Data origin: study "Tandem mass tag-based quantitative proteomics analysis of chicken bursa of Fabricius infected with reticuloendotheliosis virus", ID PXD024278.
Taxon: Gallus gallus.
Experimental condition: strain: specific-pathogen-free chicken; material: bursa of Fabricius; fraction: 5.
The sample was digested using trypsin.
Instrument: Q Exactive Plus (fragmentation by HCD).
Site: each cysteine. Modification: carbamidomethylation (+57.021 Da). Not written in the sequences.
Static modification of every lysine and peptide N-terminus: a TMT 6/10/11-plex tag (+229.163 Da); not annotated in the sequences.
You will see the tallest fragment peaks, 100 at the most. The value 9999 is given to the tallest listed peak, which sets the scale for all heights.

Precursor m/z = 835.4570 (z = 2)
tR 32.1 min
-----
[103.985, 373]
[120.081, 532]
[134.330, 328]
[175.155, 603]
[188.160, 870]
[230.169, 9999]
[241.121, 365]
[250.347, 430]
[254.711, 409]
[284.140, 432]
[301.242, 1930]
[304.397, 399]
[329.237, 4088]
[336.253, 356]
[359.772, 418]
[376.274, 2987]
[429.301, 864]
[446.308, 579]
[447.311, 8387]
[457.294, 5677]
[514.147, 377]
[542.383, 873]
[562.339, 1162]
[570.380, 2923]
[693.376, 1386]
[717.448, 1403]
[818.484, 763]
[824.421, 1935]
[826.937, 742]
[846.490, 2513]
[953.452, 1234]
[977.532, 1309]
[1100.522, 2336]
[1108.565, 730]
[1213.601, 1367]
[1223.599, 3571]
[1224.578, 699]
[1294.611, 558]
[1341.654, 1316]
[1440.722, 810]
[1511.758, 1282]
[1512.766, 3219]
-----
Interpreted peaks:
m/z 376.274: y(1) +K
m/z 447.311: y(2) +A
m/z 562.339: y(3) +D
m/z 693.376: y(4) +M
m/z 824.421: y(5) +M
m/z 953.452: y(6) +E
m/z 1100.522: y(7) +F
m/z 1213.601: y(8) +I
m/z 1341.654: y(9) +Q
m/z 329.237: b(1) +V
m/z 457.294: b(2) +Q
m/z 570.380: b(3) +I
m/z 717.448: b(4) +F
m/z 846.490: b(5) +E
m/z 977.532: b(6) +M
m/z 1108.565: b(7) +M
m/z 1223.599: b(8) +D
m/z 301.242: a(1)
m/z 429.301: a(2)
m/z 542.383: a(3)
m/z 826.937: precursor-NH3++
m/z 120.081: imm F
m/z 230.169: whole tag
Peptide call: VQIFEMMDAK (99%)
Mods: only the fixed ones
Elemental formula: C69[13C]8H126N14[15N]2O20S2
Precursor mass error: +0.6 ppm
Explained intensity: 82%
Bond coverage: 9 of 9
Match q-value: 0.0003
Neutral mass: 1668.899 Da
Residues the ladder does not order: none